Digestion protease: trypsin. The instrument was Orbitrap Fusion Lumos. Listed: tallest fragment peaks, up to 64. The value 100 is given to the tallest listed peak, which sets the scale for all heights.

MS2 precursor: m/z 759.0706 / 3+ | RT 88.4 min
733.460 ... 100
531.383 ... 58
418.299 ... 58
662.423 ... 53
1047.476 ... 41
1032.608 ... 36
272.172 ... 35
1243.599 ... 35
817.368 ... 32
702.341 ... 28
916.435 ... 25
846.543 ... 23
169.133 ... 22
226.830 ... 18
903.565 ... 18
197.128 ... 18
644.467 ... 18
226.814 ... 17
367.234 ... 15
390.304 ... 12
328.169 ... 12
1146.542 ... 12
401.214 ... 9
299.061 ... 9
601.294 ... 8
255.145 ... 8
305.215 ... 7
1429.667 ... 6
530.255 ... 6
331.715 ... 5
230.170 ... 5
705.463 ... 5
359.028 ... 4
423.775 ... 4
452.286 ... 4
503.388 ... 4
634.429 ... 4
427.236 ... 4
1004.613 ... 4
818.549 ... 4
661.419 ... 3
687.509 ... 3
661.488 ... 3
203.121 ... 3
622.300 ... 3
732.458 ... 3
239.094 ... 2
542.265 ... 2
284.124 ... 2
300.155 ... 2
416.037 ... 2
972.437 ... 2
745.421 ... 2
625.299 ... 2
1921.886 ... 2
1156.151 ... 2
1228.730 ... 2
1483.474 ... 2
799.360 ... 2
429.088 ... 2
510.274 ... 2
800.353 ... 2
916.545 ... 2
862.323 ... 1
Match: (tmtpro)-LLMAIGEPVMVDTAQ(deam)EPR
Probability: 99%
PTMs: a TMTpro tag on the N-terminus and deamidation on Q15
Molecular formula: C93[13C]7H168N22[15N]2O31S2
Calculated mass: 2274.1924 Da
Explained intensity: 83%
Bonds covered: 16 of 17
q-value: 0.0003
Precursor neutral mass: 2274.190 Da
Order not fixed by the main ion series: P17-R18
Fragment annotation:
169.133	int. PV-CO
197.128	int. PV
255.145	y2-NH3
272.172	y2
284.124	int. GEP
300.155	int. IGE
305.215	whole tag
328.169	int. PVM
390.304	a1
401.214	y3
418.299	b1
427.236	int. PVMV
503.388	a2
530.255	y4
531.383	b2
542.265	int. PVMVD
601.294	y5
622.300	y11^2
634.429	a3
662.423	b3
702.341	y6
705.463	a4
733.460	b4
799.360	y7-H2O
817.368	y7
818.549	a5
846.543	b5
903.565	b6
916.435	y8
1004.613	a7
1032.608	b7
1047.476	y9
1146.542	y10
1228.730	b9
1243.599	y11
1429.667	y13